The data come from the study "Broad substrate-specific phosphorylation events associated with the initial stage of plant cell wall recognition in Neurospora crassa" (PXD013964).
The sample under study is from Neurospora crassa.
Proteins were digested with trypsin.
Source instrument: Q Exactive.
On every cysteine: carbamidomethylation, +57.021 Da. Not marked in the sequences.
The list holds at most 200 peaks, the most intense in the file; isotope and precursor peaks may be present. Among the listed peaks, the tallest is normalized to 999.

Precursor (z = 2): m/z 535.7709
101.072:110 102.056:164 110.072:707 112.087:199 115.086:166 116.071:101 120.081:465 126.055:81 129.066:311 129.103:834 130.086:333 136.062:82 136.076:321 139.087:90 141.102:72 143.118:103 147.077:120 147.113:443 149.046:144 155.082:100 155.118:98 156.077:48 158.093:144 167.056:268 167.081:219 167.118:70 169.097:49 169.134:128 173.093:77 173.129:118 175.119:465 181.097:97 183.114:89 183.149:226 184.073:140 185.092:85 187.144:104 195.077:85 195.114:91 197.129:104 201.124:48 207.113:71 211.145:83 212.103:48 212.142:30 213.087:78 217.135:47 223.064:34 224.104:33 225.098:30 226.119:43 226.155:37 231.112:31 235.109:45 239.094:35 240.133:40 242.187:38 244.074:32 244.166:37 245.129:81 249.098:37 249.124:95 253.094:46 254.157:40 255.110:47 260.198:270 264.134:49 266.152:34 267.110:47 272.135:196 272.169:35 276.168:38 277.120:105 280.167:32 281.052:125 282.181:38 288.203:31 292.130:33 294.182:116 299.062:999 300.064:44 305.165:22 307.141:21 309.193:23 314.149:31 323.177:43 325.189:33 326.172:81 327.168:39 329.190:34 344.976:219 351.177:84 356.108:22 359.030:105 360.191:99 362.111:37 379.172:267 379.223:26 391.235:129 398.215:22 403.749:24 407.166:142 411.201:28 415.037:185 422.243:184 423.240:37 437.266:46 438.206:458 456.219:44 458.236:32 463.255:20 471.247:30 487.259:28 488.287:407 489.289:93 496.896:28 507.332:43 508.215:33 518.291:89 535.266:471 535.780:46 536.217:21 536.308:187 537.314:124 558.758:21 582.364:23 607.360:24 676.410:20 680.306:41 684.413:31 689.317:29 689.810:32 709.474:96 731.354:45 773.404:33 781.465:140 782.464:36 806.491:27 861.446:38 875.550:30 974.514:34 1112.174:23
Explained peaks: 147.11 y1 +K | 294.18 y2 +F | 391.24 y3 +P | 488.29 y4 +P | 684.41 y6 +PV | 781.47 y7 +P | 471.25 y8^2 +C | 680.31 b6 | 129.10 y1-H2O | 130.09 y1-NH3 | 102.06 a1 | 120.08 Imm-F | 489.29 y4+i | 782.46 y7+i
Hits:
1) ECPPVPPFK [very strong, 99%]
Theoretical neutral mass: 1069.5267 Da | Mass error: +0.6 ppm | Source protein: Succinate dehydrogenase [ubiquinone] flavoprotein subunit, mitochondrial (tca-12, A7UWT5) | Protein positions: 637-645 | Species: Neurospora crassa | Stretches of unproven order: P4-V5